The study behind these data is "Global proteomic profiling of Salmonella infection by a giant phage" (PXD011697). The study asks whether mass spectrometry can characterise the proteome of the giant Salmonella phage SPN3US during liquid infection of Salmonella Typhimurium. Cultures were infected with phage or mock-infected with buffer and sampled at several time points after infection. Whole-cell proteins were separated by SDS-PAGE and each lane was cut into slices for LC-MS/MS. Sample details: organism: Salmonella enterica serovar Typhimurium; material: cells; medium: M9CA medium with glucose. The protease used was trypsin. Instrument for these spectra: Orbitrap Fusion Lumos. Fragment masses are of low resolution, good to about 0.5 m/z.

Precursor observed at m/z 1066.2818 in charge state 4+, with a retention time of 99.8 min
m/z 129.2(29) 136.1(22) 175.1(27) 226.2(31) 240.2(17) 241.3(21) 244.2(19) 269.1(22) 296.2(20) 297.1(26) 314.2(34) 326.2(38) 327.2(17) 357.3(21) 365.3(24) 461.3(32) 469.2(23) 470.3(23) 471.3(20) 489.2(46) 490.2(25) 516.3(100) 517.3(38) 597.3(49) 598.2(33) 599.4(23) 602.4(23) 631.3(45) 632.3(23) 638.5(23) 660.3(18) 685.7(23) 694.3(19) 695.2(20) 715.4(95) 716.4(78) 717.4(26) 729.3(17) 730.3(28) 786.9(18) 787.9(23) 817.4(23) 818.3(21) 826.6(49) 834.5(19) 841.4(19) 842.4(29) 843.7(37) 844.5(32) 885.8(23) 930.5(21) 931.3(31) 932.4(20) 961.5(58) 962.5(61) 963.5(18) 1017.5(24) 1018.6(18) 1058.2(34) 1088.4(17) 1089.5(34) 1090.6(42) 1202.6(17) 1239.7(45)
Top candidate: KPWGGAPGPLPDTLANLTPQAYNSIQYDAAHSLWN[Deamidated]GVANR
Posterior probability: 70%
Not ruled out: KPWGGAPGPLPDTLANLTPQAYNSIQYDAAHSLWNGVAN[Deamidated]R 15%
Too few site-determining ions to place the modification firmly.
Measured neutral mass: 4261.098 Da
Marked peaks (best match): y5 at 516.3, b10 at 961.5, b6 at 597.3, y6 at 631.3, y19^2 at 1090.6, y5 isotope at 517.3, b17^2 at 843.7, b2 at 226.2, y1 at 175.1, y9 at 1017.5, y7 at 817.4, y14^2 or y21-H2O^3 at 787.9, y6 isotope at 632.3, b4 at 469.2, imm(Y) at 136.1, y8 at 930.5, b7 at 694.3, y9 isotope at 1018.6, b16^2 at 786.9